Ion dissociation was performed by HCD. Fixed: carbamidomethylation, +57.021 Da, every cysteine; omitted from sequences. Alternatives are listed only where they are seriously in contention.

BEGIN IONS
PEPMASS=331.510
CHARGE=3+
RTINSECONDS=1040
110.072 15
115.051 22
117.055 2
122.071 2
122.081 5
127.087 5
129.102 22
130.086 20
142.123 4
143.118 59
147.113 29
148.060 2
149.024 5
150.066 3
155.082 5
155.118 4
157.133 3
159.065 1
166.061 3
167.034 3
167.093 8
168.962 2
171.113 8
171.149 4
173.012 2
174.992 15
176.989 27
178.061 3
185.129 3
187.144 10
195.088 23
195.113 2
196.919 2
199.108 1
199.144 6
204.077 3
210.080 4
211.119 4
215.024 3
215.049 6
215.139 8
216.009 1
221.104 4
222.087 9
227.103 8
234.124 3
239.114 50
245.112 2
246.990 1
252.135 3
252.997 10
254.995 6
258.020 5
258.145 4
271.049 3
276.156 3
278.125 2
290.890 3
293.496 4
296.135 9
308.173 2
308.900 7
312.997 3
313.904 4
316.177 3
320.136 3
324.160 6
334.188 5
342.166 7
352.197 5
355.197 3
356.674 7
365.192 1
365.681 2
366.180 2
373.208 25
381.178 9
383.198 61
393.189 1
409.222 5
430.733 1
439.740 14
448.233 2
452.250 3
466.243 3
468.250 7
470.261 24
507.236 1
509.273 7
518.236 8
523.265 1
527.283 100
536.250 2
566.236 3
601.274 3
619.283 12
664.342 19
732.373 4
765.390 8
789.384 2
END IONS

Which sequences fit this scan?
GGITHGPPEK
Certainty: very high, 99%

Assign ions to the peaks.
mz,ion
147.113,y1
276.156,y2
373.208,y3
470.261,y4
527.283,y5
664.342,y6
765.390,y7
383.198,y7^2
439.740,y8^2
293.496,y8^3
468.250,y9^2
115.051,b2
466.243,b5
523.265,b6
129.102,y1-18
130.086,y1-17
258.145,y2-18
355.197,y3-18
452.250,y4-18
509.273,y5-18
324.160,y6-17^2
430.733,y8-18^2
448.233,b5-18
127.087,internal GP-28
143.118,internal GI-28
155.082,internal GP
167.093,internal HG-28
171.113,internal GI
187.144,internal IT-28
195.088,internal HG
195.113,internal PP
199.108,internal PE-28
211.119,internal TH-28
215.139,internal IT
221.104,internal TH-18
227.103,internal PE
239.114,internal TH
252.135,internal GPP
278.125,internal THG-18
296.135,internal THG
334.188,internal ITH-18
352.197,internal ITH
381.178,internal GPPE
393.189,internal THGP
409.222,internal GITH
110.072,immonium H